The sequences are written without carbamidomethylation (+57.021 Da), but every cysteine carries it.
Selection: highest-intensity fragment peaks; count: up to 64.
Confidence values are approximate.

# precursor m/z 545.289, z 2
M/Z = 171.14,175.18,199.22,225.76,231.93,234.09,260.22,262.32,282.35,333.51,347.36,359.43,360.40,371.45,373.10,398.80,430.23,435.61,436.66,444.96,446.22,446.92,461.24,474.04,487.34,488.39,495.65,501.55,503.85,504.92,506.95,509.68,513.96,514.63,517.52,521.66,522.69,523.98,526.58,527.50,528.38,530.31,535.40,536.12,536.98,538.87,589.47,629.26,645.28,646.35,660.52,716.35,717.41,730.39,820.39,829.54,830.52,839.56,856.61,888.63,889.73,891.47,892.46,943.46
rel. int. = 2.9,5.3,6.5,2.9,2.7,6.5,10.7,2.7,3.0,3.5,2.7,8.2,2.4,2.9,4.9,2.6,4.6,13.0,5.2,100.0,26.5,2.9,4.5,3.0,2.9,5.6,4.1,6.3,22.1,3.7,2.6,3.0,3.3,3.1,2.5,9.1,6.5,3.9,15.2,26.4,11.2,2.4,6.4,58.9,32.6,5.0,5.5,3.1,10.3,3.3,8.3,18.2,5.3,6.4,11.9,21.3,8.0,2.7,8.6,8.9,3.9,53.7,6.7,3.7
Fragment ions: 171.14 a2, 199.22 b2, 234.09 y2, 347.36 y3, 430.23 b4, 446.22 y8²⁺, 461.24 y4, 536.12 precursor-H2O²⁺, 589.47 y5, 629.26 b6, 660.52 y6, 820.39 y7, 839.56 b8-NH3, 856.61 b8, 891.47 y8, 892.46 y8 iso1, 943.46 b9
Putative IDs:
1. VVACAQNLSK (0.99)
Modified residues: only the fixed ones
Chemical formula: C45H80N14O15S
Calculated mass: 1088.5648 Da
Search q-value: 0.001
Order not fixed by the main ion series: none

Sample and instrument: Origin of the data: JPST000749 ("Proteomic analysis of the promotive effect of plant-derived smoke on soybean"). Digestion was done with trypsin. The spectra were recorded on LTQ Orbitrap. The fragment scans are low resolution (about ±0.5 m/z).